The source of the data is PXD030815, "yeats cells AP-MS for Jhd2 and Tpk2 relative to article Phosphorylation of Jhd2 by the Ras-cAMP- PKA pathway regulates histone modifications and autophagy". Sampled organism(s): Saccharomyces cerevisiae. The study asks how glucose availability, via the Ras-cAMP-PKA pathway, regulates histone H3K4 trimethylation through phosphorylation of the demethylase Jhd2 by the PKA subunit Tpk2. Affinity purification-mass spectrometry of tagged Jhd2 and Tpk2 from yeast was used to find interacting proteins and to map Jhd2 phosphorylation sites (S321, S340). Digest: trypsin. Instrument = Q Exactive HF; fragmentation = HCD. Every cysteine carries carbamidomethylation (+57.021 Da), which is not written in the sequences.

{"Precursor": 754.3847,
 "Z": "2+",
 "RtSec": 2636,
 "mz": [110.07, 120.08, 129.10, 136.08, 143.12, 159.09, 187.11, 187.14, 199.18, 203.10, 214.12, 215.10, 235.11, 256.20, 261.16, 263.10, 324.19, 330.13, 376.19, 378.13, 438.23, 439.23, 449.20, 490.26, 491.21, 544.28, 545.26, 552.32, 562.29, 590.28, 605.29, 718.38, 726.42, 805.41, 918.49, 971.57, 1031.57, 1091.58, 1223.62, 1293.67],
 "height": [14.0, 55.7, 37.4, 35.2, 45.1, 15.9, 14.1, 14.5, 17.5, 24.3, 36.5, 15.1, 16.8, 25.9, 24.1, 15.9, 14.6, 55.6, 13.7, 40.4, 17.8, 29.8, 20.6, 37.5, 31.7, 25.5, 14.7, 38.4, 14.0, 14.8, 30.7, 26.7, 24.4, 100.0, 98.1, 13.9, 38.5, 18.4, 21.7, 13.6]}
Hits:
1. VDDFLLSLDGTANK - 0.65
2. VDDFLISLDGTANK - 0.30
I/L variants: identical fragment masses.
Precursor neutral mass: 1506.755 Da
Fragment annotation (top candidate): 120.08 imm F, 129.10 y1-H2O, 187.11 a2, 215.10 b2, 235.11 int. DF-CO, 261.16 y2, 263.10 int. DF, 330.13 b3, 376.19 int. DFL, 378.13 int. DDF, 490.26 y5, 491.21 int. DDFL, 562.29 a5, 590.28 b5, 605.29 y6, 718.38 y7, 805.41 y8, 918.49 y9, 1031.57 y10, 1293.67 y12